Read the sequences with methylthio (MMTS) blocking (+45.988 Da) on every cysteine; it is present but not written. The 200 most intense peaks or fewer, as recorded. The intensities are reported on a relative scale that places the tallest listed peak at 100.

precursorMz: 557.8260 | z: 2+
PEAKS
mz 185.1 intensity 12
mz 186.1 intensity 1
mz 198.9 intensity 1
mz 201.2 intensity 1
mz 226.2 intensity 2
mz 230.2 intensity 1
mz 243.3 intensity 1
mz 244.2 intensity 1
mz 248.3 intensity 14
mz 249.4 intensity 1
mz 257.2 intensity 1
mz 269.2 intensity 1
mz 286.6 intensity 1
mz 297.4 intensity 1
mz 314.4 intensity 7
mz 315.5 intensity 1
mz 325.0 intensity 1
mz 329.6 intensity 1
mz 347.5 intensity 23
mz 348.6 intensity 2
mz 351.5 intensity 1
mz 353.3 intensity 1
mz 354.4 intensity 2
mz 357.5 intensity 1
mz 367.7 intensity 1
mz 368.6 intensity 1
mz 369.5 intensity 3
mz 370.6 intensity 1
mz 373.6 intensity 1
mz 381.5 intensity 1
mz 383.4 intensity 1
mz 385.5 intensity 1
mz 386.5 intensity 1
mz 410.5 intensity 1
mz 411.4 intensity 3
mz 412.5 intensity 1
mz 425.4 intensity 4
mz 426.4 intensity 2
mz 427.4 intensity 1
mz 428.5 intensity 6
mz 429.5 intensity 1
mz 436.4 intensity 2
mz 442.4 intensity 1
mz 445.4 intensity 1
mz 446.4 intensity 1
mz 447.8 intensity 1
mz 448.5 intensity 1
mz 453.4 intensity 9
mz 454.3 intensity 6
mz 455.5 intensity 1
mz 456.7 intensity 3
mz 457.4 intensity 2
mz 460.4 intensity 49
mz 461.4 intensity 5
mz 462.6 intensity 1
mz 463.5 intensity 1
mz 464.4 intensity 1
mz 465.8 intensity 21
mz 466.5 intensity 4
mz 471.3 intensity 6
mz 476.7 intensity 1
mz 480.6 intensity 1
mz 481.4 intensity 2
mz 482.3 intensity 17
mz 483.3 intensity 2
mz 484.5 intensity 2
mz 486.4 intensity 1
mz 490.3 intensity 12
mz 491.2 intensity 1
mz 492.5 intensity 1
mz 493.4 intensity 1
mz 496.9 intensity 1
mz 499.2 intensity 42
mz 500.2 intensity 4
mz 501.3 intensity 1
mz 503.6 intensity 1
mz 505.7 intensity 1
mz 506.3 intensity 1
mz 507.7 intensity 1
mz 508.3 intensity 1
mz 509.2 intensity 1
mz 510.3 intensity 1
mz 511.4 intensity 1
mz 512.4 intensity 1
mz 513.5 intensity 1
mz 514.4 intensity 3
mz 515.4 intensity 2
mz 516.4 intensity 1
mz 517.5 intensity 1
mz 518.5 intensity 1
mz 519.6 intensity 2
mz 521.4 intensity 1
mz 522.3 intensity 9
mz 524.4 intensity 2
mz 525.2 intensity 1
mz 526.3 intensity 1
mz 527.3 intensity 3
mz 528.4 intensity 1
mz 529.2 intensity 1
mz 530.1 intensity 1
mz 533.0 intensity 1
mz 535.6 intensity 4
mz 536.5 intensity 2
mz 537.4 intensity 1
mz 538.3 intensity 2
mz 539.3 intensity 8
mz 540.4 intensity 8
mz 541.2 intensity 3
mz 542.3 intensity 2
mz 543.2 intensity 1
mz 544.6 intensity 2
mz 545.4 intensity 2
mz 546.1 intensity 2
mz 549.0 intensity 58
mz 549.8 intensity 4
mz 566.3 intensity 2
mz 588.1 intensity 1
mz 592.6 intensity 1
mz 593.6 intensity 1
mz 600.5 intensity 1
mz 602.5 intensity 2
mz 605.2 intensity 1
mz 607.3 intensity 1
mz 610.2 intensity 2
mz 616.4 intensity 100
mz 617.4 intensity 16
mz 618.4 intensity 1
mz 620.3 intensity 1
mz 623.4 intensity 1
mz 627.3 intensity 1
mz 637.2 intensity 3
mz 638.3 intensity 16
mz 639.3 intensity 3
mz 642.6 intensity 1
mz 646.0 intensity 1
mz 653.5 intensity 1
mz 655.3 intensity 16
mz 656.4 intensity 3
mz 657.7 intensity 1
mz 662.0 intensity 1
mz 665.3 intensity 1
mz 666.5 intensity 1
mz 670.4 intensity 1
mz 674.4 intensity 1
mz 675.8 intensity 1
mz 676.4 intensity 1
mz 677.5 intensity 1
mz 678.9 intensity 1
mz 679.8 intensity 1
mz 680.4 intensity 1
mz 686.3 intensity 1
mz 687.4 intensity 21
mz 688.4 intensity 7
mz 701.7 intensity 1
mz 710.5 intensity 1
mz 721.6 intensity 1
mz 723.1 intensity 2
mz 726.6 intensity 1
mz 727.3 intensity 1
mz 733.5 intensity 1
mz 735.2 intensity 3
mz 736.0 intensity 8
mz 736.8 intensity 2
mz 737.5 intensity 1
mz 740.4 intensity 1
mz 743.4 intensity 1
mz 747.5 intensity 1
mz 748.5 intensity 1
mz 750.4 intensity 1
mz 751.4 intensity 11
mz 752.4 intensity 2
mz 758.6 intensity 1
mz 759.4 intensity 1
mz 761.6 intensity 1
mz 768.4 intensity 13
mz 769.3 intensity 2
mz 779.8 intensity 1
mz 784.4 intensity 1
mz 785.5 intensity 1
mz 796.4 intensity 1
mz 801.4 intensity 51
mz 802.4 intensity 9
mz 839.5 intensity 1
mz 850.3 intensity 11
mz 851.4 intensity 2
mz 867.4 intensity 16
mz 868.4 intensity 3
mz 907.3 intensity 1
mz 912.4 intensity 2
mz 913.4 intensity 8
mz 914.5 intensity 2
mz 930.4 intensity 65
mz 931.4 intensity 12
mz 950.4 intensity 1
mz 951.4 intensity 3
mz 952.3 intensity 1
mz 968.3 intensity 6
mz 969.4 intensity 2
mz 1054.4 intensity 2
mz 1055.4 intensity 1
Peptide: ALENAGVIVTK
Chance of being right: 99%
Mods: none
Intensity explained: 68%
Cleavages seen: 8 of 10
Order not fixed by the main ion series: G6-V7, T10-K11
Fragment ions:
| m/z | ion |
|---|---|
| 248.3 | y2 |
| 460.4 | y4 |
| 616.4 | y6 |
| 687.4 | y7 |
| 801.4 | y8 |
| 930.4 | y9 |
| 465.8 | y9^2+ |
| 522.3 | y10^2+ |
| 185.1 | b2 |
| 499.2 | b5 |
| 655.3 | b7 |
| 768.4 | b8 |
| 867.4 | b9 |
| 912.4 | y9-H2O |
| 913.4 | y9-NH3 |
| 482.3 | b5-NH3 |
| 539.3 | b6-NH3 |
| 638.3 | b7-NH3 |
| 751.4 | b8-NH3 |
| 471.3 | a5 |
| 549.0 | precursor-H2O^2+ |
| 461.4 | y4 isotope |
| 483.3 | b5-NH3 isotope |
| 500.2 | b5 isotope |
| 617.4 | y6 isotope |
| 639.3 | b7-NH3 isotope |
| 656.4 | b7 isotope |
| 688.4 | y7 isotope |
| 752.4 | b8-NH3 isotope |
| 769.3 | b8 isotope |
| 802.4 | y8 isotope |
| 868.4 | b9 isotope |
| 914.5 | y9-NH3 isotope |
| 931.4 | y9 isotope |

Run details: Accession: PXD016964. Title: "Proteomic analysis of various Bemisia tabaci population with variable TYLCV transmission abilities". This sample is of Bemisia tabaci origin. Experimental condition: material: whole adult insects; medium: cotton seedlings. Digestion enzyme: trypsin. The peptides were measured on LTQ Orbitrap Velos. Fragment tolerance: 0.5 m/z.